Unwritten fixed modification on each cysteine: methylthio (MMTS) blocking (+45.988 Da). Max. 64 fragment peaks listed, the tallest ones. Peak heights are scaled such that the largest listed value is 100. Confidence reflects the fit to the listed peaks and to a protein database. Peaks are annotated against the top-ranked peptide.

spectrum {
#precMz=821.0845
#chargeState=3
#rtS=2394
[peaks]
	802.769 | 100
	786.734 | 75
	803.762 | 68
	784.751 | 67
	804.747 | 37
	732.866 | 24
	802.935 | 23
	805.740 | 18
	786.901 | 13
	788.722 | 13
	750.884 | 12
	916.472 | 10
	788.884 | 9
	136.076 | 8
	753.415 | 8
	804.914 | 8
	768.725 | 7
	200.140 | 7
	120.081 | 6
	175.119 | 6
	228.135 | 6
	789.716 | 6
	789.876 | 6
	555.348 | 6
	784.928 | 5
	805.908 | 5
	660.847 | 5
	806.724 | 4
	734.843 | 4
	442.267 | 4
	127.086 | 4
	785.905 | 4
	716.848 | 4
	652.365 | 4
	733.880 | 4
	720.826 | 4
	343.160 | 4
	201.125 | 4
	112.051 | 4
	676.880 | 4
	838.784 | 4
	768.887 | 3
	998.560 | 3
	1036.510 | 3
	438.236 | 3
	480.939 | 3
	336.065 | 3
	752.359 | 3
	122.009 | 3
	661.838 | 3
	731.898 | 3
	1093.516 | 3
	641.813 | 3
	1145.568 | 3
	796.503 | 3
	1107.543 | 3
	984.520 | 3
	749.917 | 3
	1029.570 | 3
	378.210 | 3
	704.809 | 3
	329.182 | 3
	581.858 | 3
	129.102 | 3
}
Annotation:
y3 +YQK 438.236
y5 +TL 652.365
y6 +T 753.415
y7 +Y 916.472
y8 +L 1029.570
y13^2 789.876
b4 442.267
b5 +I 555.348
b7 +LQ 796.503
b9 +SD 998.560
y1-H2O 129.102
Y immonium 136.076
Assignment: ILTNILQSDVCADLYTTLYQK 90%
Modifications: only the fixed ones | Formula: C109H177N25O35S2 | Mass error: +1.5 ppm | Intensity explained: 9% | Backbone bonds with an ion: 10 of 20 | Precursor neutral mass: 2460.232 Da

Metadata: Peptides were produced with trypsin as the protease. Acquisition: HCD on Orbitrap Exploris 480.